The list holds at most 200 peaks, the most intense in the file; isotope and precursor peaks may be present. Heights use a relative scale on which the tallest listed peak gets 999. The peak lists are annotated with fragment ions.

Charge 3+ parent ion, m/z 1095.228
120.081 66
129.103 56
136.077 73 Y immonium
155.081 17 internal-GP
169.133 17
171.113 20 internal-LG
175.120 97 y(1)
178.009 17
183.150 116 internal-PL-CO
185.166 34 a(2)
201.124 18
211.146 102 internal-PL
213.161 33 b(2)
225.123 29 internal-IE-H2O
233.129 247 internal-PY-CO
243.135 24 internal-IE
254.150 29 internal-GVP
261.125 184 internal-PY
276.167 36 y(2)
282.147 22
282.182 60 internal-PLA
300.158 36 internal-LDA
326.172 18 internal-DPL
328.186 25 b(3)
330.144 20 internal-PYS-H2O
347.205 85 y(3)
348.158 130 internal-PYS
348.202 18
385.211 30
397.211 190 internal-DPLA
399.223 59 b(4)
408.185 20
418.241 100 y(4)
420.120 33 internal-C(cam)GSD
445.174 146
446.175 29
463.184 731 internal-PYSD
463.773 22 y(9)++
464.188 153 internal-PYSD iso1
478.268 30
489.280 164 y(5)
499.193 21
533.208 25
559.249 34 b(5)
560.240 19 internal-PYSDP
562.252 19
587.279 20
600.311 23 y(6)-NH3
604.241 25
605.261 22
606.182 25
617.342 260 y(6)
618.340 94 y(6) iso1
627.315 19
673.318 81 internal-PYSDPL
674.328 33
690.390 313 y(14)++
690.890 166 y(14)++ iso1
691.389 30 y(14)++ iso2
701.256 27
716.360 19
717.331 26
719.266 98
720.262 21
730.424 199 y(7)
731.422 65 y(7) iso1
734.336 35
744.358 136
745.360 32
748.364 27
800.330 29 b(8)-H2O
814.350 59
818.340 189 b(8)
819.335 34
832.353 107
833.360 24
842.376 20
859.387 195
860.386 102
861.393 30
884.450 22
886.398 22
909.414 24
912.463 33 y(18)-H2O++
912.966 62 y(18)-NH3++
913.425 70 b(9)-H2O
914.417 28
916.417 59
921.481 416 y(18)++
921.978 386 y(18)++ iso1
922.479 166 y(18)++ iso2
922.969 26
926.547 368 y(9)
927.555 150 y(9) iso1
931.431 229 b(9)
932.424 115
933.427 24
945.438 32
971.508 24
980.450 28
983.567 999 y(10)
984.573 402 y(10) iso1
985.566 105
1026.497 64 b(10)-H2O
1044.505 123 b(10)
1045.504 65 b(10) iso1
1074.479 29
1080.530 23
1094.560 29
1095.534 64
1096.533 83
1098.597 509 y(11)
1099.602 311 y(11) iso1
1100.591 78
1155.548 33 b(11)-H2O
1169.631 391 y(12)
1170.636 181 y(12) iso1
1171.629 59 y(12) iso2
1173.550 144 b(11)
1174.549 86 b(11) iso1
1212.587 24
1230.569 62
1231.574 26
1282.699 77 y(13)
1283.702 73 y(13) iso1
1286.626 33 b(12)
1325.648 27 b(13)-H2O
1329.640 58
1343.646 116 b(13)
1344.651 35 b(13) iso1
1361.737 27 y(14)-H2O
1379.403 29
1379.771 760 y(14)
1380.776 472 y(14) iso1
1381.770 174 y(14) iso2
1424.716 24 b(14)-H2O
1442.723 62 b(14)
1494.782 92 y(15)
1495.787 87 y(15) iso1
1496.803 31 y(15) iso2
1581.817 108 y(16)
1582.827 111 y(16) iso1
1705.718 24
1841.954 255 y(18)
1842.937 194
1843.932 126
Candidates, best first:
1) VLDAC(cam)GSDIIELGVPYSDPLADGPVIQAAATR | confident
Mods: carbamidomethylation on C5
Monoisotopic mass: 3282.6442 Da
Intensity explained: 80%
Bonds covered: 26 of 31
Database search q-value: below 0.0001
Residues whose order the peaks leave open: V1-L2, G6-D8, P15-Y16, P24-V25

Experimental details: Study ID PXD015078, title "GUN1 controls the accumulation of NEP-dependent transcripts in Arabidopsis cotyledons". Sampled organism(s): Arabidopsis thaliana. Experimental condition: strain: Col-0; genotype: wild type; material: seedlings (cotyledons); treatment: none (no lincomycin); time: 6 days after sowing; extract: soluble protein fraction. Peptides were generated by digestion with trypsin. Spectra were acquired on Q Exactive.